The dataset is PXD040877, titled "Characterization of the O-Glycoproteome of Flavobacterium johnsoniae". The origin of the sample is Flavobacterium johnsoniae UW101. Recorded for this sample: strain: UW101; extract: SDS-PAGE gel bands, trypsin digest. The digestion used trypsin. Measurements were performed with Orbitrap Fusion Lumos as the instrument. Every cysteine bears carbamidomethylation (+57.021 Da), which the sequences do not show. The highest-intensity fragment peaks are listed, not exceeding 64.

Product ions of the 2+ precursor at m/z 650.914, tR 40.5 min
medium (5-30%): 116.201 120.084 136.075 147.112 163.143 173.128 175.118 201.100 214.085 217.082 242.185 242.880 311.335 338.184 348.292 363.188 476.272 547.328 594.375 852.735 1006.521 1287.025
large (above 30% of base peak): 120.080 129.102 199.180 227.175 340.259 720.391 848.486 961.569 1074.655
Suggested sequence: LLLLKPFISEK
Probability: 0.99
Molecular formula: C64H109N13O15
Calculated monoisotopic mass: 1299.8166 Da
Intensity explained: 75%
Backbone bonds with an ion: 8 of 10
Protein's organism: Flavobacterium johnsoniae
Marked peaks:
mz,ion
120.080,immonium F
129.102,y1-H2O
147.112,y1
199.180,a2
217.082,int SE
227.175,b2
242.185,int LK
340.259,b3
363.188,y3
476.272,y4
594.375,y10++
720.391,y6
848.486,y7
961.569,y8
1074.655,y9